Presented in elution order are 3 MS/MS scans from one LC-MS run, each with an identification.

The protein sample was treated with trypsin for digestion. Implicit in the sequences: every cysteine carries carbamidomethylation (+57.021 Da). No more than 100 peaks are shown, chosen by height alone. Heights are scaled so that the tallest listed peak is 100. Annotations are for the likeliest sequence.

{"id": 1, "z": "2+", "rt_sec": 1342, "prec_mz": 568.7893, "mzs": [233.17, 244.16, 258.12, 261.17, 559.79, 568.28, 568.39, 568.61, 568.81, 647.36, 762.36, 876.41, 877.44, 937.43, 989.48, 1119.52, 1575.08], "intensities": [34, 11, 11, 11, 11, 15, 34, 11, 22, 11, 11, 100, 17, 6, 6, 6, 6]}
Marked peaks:
233.17: a2
261.17: b2
559.79: precursor-H2O++
876.41: b7
989.48: y8
Best candidate: FLDQERSNK, probability 0.85; or FIGGSGQVSER, probability 0.10
Bond coverage: 3 of 8
Order not shown by the fragments: D3-S7, N8-K9

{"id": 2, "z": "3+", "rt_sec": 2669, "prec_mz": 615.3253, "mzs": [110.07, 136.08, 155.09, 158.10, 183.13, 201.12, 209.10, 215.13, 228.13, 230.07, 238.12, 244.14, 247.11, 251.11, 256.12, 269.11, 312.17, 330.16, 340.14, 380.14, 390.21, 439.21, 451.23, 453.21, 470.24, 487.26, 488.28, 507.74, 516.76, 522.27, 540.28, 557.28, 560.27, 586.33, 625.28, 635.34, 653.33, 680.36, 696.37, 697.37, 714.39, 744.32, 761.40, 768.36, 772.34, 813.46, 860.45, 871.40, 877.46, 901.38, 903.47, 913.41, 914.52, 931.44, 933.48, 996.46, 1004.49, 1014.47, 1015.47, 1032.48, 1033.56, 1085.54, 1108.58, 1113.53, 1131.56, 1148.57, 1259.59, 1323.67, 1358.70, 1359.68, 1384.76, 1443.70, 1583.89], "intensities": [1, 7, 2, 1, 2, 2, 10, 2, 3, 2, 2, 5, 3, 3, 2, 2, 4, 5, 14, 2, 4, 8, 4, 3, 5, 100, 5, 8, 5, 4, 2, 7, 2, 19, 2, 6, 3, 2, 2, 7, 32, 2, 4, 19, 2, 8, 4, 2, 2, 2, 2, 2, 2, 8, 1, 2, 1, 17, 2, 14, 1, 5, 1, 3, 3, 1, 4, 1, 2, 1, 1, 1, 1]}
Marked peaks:
158.10: y1-NH3
244.14: y5++
390.21: y4
470.24: y5-NH3
487.26: b5
586.33: b6
914.52: b10
Best candidate: GMRAAVAASVGLSEGPAGSR, probability 0.90
Bond coverage: 5 of 19
Order not shown by the fragments: G1-A5, A7-V10, G11-G15, A17-R20

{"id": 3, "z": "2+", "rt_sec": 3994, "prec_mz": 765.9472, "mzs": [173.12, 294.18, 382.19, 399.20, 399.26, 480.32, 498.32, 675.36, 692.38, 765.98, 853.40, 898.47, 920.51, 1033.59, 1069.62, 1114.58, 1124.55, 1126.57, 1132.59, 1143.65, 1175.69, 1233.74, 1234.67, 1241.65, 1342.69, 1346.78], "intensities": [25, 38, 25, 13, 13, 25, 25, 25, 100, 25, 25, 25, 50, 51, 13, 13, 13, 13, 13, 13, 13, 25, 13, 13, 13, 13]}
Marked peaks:
294.18: y2
399.26: b4
480.32: b5-H2O
498.32: b5
675.36: y7-NH3
692.38: y7
920.51: y9
1033.59: y10
1114.58: y11-H2O
1132.59: y11
1346.78: y13
Best candidate: LAITVLDIGAGNVFK, probability 0.90
Bond coverage: 6 of 14
Order not shown by the fragments: L1-A2, I3-T4, D7-I8, G9-V13, F14-K15